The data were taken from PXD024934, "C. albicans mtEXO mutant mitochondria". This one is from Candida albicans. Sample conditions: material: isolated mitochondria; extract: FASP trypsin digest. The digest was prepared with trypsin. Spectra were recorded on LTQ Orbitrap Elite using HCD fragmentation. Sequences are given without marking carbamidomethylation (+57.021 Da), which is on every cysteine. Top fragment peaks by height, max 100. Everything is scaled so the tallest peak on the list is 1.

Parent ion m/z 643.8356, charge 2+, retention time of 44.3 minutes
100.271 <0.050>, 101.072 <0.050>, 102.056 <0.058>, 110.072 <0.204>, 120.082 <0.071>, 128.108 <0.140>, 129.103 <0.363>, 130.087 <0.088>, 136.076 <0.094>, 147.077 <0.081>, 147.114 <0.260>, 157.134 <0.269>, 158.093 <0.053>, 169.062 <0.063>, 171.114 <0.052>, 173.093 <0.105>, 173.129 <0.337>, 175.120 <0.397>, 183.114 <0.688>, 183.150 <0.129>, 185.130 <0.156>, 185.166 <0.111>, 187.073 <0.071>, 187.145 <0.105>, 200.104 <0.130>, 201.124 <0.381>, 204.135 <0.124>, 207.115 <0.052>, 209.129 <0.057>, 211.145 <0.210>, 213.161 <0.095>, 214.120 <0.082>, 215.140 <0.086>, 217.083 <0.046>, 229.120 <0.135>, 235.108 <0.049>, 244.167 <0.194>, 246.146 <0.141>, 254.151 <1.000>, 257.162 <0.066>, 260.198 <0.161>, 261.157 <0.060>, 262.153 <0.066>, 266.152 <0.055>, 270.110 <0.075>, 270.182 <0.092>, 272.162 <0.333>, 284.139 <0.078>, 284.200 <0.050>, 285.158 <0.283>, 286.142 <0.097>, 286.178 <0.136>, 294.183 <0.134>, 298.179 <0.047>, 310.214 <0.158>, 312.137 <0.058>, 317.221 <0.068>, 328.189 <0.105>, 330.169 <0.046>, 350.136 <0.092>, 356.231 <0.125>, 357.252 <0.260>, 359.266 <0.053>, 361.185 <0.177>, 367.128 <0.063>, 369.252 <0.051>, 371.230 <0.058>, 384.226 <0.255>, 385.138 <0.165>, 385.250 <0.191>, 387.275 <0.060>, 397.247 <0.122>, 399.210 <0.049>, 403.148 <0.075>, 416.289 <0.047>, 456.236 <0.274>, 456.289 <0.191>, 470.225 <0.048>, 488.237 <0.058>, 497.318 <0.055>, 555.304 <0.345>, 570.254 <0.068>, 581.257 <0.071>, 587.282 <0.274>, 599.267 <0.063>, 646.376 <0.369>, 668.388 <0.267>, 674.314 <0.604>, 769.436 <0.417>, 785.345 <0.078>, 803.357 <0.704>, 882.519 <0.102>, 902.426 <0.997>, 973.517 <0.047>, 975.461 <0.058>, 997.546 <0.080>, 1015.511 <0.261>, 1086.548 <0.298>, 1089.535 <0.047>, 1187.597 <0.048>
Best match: VTAIVESPEGER (confidence 99%)
Modified residues: none
Elemental formula: C54H91N15O21
Calculated monoisotopic mass: 1285.6514 Da
Matched intensity: 51%
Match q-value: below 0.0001
Measured neutral mass: 1285.657 Da
Order taken from the database: P8-E9, G10-E11
Fragment assignments: 254.151 b3-H2O, 902.426 y8, 803.357 y7, 183.114 b2-H2O, 674.314 y6, 175.120 y1, 201.124 b2, 173.129 a2, 272.162 b3, 1086.548 y10, 587.282 y5, 157.134 internal AI-CO, 1015.511 y9, 357.252 a4, 244.167 a3, 385.250 b4, 361.185 y3, 185.130 internal AI, 286.178 internal TAI, 229.120 internal VE, 185.166 internal IV-CO, 173.093 internal TA, 213.161 internal IV, 785.345 y7-H2O, 570.254 y5-NH3, 102.056 imm E, 158.093 y1-NH3, 284.200 internal AIV, 1187.597 y11, 217.083 internal ES
Apparently also in the isolation window: EGTDLTIVGHSR, 2+, precursor 642.83. Ions: 187.073 b2, 262.153 y2, 399.210 y3, 403.148 b4, 456.236 y4, 555.304 y5, 668.388 y6, 769.436 y7, 882.519 y8, 997.546 y9